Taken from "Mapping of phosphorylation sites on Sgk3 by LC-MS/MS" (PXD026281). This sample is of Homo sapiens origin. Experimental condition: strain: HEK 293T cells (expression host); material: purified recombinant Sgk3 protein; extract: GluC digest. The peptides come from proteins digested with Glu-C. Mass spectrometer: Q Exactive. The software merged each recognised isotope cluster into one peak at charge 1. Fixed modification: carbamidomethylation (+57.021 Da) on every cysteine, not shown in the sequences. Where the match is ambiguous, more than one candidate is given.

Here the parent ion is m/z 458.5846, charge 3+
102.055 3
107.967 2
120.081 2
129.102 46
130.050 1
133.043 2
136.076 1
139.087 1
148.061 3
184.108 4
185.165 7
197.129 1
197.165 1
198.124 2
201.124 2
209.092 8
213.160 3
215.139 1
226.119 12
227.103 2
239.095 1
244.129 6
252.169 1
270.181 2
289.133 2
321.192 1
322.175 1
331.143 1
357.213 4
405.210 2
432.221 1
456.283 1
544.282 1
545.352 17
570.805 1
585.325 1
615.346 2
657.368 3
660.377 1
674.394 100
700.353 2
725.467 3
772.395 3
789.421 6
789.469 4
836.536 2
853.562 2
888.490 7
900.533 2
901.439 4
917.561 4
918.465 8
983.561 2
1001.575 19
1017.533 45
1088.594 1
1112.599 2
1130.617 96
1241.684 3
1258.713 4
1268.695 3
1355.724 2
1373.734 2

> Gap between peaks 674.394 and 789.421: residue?
The gap equals 115.027 and corresponds to aspartate (D), which has a residue mass of 115.027.

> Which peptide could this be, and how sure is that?
DKLVEDLRTRE (99%)

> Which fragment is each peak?
148.061 [y1] | 405.210 [y3] | 674.394 [y5] | 789.421 [y6] | 918.465 [y7] | 1017.533 [y8] | 1130.617 [y9] | 1258.713 [y10] | 244.129 [b2] | 357.213 [b3] | 456.283 [b4] | 585.325 [b5] | 700.353 [b6] | 130.050 [y1-18] | 544.282 [y4-17] | 657.368 [y5-17] | 772.395 [y6-17] | 901.439 [y7-17] | 1112.599 [y9-18] | 1241.684 [y10-17] | 226.119 [b2-18] | 227.103 [b2-17] | 1373.734 [parent] | 185.165 [internal LV-28] | 213.160 [internal LV] | 102.055 [E immonium]

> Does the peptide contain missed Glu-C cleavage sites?
The number of missed sites is 1: after E5.

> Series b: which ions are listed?
b2, b3, b4, b5 and b6.